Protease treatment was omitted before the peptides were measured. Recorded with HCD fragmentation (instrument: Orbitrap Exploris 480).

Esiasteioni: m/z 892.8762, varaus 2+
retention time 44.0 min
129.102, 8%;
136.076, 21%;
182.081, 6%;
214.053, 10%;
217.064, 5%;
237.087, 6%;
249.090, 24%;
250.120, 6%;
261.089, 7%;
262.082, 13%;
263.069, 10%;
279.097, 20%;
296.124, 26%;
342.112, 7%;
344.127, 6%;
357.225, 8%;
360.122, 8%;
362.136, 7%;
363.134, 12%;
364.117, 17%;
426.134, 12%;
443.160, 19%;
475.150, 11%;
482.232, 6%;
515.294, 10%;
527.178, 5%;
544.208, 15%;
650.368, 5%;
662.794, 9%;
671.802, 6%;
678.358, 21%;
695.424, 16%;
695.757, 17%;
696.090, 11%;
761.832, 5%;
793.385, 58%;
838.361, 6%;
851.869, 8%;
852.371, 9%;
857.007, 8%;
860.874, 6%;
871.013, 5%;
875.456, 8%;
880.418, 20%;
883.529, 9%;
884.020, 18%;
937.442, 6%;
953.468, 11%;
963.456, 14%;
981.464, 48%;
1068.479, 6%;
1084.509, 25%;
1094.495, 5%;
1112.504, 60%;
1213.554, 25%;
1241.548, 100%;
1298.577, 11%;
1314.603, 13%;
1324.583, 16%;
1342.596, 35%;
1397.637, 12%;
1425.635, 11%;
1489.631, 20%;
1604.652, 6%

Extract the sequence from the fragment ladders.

Precursor neutral mass is 1783.738 Da (m/z 892.8762, charge state 2+).

From the C-terminus, the y series, with water plus one proton (19.018) as its origin:
y1 182.081: +163.063 = Y
y2 296.124: +114.043 = N
y3 443.160: +147.036 = M(+15.99)
y4 544.208: +101.048 = T
MH+ exceeds the last y ion by 1240.54, corresponding to a gap that this step does not resolve

Series: b; read from: N-terminus; start: a proton (1.007):
b 357.225: +356.218 = a gap that this step does not resolve
b 515.294: +158.069 = a gap that fits A + S, or G + T (order open)
b 678.358: +163.064 = Y
b 793.385: +115.027 = D
b 880.418: +87.033 = S
b 981.464: +101.046 = T
b 1112.504: +131.040 = M
b 1241.548: +129.044 = E
b 1342.596: +101.048 = T
b 1489.631: +147.035 = M(+15.99)
The gap from the last b ion to the whole peptide (MH+, less water) is 277.10, which corresponds to a gap that fits N + Y (order open)

Partial sequence: <356.218><158.069>YDSTMETM[+15.9949]NY.

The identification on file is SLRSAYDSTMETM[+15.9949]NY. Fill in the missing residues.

- SLR: calculated 356.217, observed 356.218
- SA: calculated 158.069, observed 158.069
Whole peptide: calculated 1783.739 Da, measured 1783.738.

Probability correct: 99%
Peak assignments: 136.076 imm(Y), 182.081 y1, 249.090 internal TM[+15.9949], 261.089 internal ME, 279.097 y2-NH3, 296.124 y2, 344.127 internal TME-H2O, 357.225 b3, 362.136 internal TME, 363.134 internal TM[+15.9949]N, 426.134 y3-NH3, 443.160 y3, 482.232 b9-H2O++, 515.294 b5, 527.178 y4-NH3, 544.208 y4, 662.794 b12-H2O++, 671.802 b12++, 678.358 b6, 793.385 b7, 860.874 precursor-CH4SO++, 880.418 b8, 953.468 a9, 963.456 b9-H2O, 981.464 b9, 1084.509 a10, 1094.495 b10-H2O, 1112.504 b10, 1213.554 a11, 1241.548 b11, 1314.603 a12, 1324.583 b12-H2O, 1342.596 b12, 1425.635 b13-CH4SO, 1489.631 b13